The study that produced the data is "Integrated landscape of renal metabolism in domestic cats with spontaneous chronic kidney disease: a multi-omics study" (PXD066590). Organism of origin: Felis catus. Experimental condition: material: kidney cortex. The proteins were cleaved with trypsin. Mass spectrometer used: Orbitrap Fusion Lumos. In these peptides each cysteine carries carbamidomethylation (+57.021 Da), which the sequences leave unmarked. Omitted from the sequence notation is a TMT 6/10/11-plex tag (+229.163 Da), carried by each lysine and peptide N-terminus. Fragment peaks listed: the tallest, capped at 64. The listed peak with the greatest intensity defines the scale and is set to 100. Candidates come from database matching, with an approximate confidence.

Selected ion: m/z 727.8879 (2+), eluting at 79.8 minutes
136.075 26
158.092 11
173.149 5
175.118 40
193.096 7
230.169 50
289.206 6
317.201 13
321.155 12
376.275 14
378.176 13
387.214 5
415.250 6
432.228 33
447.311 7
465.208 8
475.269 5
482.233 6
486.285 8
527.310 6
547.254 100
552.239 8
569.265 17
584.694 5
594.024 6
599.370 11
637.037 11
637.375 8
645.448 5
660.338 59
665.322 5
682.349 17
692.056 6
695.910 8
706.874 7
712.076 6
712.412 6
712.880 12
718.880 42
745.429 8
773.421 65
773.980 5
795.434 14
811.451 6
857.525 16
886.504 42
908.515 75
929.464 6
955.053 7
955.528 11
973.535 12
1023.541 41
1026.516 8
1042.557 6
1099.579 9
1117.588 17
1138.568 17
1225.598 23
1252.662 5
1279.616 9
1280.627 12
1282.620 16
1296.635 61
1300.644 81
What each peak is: 175.118 y1+, 482.233 y4+, 569.265 y5+, 682.349 y6+, 795.434 y7+, 908.515 y8+, 1023.541 y9+, 1138.568 y10+, 317.201 b1+, 432.228 b2+, 547.254 b3+, 660.338 b4+, 773.421 b5+, 886.504 b6+, 973.535 b7+, 1117.588 b9+, 158.092 y1-NH3+, 321.155 y2-NH3+, 378.176 y3-NH3+, 465.208 y4-NH3+, 552.239 y5-NH3+, 665.322 y6-NH3+, 955.528 b7-H2O+, 1042.557 b8-H2O+, 1099.579 b9-H2O+, 289.206 a1+, 745.429 a5+, 718.880 precursor-H2O++, 136.075 Y immonium, 230.169 intact tag
First choice: SDDIILSSGYR (prob. 99%)
PTMs: only the fixed ones | Chemical formula: C60[13C]4H104N15[15N]O22 | Theoretical neutral mass: 1453.7616 Da | Cleavages seen: 9 of 10 | From protein: medium-chain acyl-CoA ligase (ACSM3, A0ABI7Z2V9) | Location: 477-487 | Observed mass: 1453.761 Da | Residues the ladder does not order: S8-G9